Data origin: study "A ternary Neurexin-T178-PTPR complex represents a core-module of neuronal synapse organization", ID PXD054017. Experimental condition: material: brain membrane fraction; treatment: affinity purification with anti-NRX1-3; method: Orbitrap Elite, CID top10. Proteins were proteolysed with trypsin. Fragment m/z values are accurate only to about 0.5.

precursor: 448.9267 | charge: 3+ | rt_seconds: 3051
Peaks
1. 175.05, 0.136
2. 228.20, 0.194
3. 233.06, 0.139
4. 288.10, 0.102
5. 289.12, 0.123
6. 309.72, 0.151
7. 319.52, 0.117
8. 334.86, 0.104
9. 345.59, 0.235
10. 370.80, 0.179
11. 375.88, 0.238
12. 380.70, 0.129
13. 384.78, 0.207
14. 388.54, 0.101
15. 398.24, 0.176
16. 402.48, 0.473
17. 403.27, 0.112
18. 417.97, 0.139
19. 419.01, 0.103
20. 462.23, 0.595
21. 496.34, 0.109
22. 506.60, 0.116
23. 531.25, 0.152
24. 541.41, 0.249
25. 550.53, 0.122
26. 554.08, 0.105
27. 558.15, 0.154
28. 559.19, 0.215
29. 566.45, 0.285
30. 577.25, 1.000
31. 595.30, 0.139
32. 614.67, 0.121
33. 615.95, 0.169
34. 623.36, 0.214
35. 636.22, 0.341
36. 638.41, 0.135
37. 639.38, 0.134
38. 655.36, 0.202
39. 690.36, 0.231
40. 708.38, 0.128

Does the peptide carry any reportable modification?
Yes, it carries propionamide on C9.

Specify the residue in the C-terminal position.
Arginine, i.e. R.

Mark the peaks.
175.05 -> y1 | 288.10 -> y2 | 462.23 -> y3 | 577.25 -> y4 | 289.12 -> y4 2+ | 690.36 -> y5 | 345.59 -> y5 2+ | 402.48 -> y6 2+ | 623.36 -> y10 2+ | 228.20 -> b2 | 541.41 -> b5 | 655.36 -> b6 | 384.78 -> b7 2+ | 375.88 -> b7-H2O 2+ | 559.19 -> y9 2+ or y4-H2O

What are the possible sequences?
VKLTVNLDC[Propionamide]IR
Posterior probability: 0.90
Other possibilities: none

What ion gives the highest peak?
What appears at m/z 577.25 is y4, namely the last 4 residues (DCIR), charge 1+.

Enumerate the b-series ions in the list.
b2, b5, b6 and b7.

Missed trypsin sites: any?
Cleavage was missed after K2, for a total of 1.